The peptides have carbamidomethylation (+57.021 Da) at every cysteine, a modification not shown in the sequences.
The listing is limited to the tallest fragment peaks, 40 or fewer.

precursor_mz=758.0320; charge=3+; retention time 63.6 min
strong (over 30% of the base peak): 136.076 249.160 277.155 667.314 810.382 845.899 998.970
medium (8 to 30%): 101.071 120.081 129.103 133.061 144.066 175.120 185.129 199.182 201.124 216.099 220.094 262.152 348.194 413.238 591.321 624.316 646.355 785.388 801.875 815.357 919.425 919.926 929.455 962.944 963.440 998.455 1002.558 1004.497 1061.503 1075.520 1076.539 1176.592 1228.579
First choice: YLASFAGEDAATASEAKEDAVR
Assignment confidence: 0.90
PTMs: none
Theoretical neutral mass: 2271.0655 Da
Precursor error: +3.8 ppm
Bonds covered: 10 of 21
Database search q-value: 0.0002
Neutral mass: 2271.074 Da
Order taken from the database: Y1-L2, G7-A10, S14-V21
Marked peaks: F immonium 120.081, Y immonium 136.076, y1 175.120, internal LA 185.129, a2 249.160, b2 277.155, b3 348.194, y12^2 624.316, y16-NH3^2 801.875, y16^2 810.382, y17^2 845.899, y18^2 919.425, y18^2 iso1 919.926, y19^2 962.944, y19^2 iso1 963.440, y20^2 998.455, y9 1004.497, y10 1075.520, y11 1176.592

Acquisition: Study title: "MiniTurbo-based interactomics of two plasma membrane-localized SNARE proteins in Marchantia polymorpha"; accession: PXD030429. Organism of origin: Marchantia polymorpha. The proteins were cleaved with trypsin. Precursors were fragmented using HCD; instrument: Q Exactive.